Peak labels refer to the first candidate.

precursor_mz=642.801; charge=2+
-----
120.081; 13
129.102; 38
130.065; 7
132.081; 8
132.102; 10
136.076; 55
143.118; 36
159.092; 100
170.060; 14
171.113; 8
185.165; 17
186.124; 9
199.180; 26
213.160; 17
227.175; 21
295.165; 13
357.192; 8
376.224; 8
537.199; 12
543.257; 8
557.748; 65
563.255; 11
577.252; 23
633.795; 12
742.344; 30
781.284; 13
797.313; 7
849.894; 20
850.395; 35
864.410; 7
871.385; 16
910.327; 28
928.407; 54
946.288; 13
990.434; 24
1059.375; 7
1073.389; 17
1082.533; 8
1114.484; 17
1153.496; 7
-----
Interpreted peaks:
mz,ion
132.102,y1 +L
295.165,y2 +Y
742.344,y6
871.385,y7 +E
928.407,y8 +G
1114.484,y9 +W
557.748,y9++
171.113,b2 +GI
357.192,b3 +W
543.257,b5 +GE
990.434,b9
1153.496,b10 +Y
577.252,b10++
864.410,y8-CH4SO
143.118,a2
633.795,parent-H2O++
186.124,GK internal
136.076,immonium Y
159.092,immonium W
ID: GIWGEGKDM(ox)YL (high)
Molecular formula: C58H85N13O18S
Theoretical neutral mass: 1283.5856 Da
Explained intensity: 60%
Protein: Amyloid beta precursor protein binding family B member 2 (APBB2, Q92870)
Observed mass: 1283.587 Da
Stretches of unproven order: G1-I2, G6-M9

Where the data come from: organism=Homo sapiens. Experimental condition: run type: fraction series; strain: SK-N-MC expressing HLA-A*02:01; material: cells; health: Ewing sarcoma; treatment: interferon gamma; dose: 100 IU/mL; time: 24 h; extract: HLA class I peptides (bb7.2 immunoprecipitation); fraction: 8. Enzyme field: none; sample not digested. Spectra were acquired by HCD fragmentation; the instrument was Orbitrap Fusion.